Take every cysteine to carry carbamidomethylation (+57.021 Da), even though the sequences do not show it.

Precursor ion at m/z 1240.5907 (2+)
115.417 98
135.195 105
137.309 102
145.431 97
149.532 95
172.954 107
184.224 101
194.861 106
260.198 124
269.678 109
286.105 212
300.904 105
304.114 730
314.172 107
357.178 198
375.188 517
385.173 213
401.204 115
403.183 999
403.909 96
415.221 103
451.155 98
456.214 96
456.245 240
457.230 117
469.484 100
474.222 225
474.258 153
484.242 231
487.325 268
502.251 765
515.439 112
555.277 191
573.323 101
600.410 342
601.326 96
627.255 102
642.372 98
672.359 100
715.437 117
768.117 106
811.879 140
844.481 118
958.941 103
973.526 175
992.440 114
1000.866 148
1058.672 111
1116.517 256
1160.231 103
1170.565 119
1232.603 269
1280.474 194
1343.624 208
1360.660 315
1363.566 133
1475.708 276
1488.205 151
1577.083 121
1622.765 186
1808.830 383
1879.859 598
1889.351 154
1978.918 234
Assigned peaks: 260.198 [y2]; 487.325 [y4]; 600.410 [y5]; 715.437 [y6]; 844.481 [y7]; 973.526 [y8]; 1232.603 [y11]; 1360.660 [y12]; 1475.708 [y13]; 1622.765 [y14]; 811.879 [y14++]; 1808.830 [y16]; 1879.859 [y17]; 1978.918 [y18]; 304.114 [b3]; 403.183 [b4]; 502.251 [b5]; 601.326 [b6]; 672.359 [b7]; 1343.624 [y12-NH3]; 286.105 [b3-H2O]; 385.173 [b4-H2O]; 484.242 [b5-H2O]; 375.188 [a4]; 474.258 [a5]; 573.323 [a6]; 314.172 [int DVV]; 357.178 [int N(+0.98)IQ]; 401.204 [int SDVV]; 456.245 [int N(+0.98)IQV]
Plausible peptides:
- TSDVVVAGEFDQGSDEEN(+0.98)IQVLK - 99%
PTMs: deamidation on N18
Calculated monoisotopic mass: 2479.1602 Da
Mass error: +2.7 ppm
Matched intensity: 67%
Residues whose order the peaks leave open: T1-D3, G8-E9, G13-D15, Q20-V21, L22-K23

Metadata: Taxonomy: Homo sapiens. Sample conditions: clinical group: histologically normal; time: adult; material: pancreas; extract: basic reversed-phase peptide fractionation; method: basic reversed-phase fractionation, LTQ Orbitrap Elite; fraction: 18. The protease here was trypsin. Frag. method: HCD.